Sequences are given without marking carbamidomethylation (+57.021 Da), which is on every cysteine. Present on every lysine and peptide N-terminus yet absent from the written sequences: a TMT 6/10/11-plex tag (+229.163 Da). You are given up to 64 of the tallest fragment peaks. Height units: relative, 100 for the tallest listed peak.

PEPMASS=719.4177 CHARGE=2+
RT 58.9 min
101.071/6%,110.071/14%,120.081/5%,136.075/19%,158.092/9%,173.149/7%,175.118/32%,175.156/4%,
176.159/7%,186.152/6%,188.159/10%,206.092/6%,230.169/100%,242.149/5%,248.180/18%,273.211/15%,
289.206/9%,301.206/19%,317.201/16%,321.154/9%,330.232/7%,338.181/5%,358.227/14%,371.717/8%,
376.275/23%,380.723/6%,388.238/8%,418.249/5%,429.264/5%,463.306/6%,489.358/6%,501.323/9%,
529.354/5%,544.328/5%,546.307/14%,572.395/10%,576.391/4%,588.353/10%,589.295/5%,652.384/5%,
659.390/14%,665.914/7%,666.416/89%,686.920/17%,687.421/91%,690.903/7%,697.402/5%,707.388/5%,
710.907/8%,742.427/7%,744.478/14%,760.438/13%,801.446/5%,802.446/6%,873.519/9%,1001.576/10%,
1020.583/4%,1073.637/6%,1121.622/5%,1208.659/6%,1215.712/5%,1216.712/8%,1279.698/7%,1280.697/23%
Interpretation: STQLTLQVYR (99%)
Modified residues: only the fixed ones; Calculated mass: 1436.8190 Da; Bonds covered: 9 of 9; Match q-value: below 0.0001; Precursor neutral mass: 1436.821 Da; Residues whose order the peaks leave open: none
Fragment assignments: 175.12: y1, 338.18: y2, 1020.58: y8, 1121.62: y9, 317.20: b1, 418.25: b2, 546.31: b3, 659.39: b4, 760.44: b5, 873.52: b6, 1001.58: b7, 158.09: y1-NH3, 321.15: y2-NH3, 742.43: b5-H2O, 289.21: a1, 710.91: parent-NH3++, 101.07: immonium Q, 136.08: immonium Y, 230.17: intact tag

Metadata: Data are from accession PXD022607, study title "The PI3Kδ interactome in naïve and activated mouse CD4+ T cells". The sample is from Mus musculus. Sample conditions: material: CD4+ T cell blasts; extract: streptavidin affinity purification; mixed: p110δ-AviTag vs control pull-down, unstimulated vs TCR-stimulated. Enzyme used for proteolysis: trypsin. Tandem mass spectra were obtained on Q Exactive Plus by means of HCD fragmentation.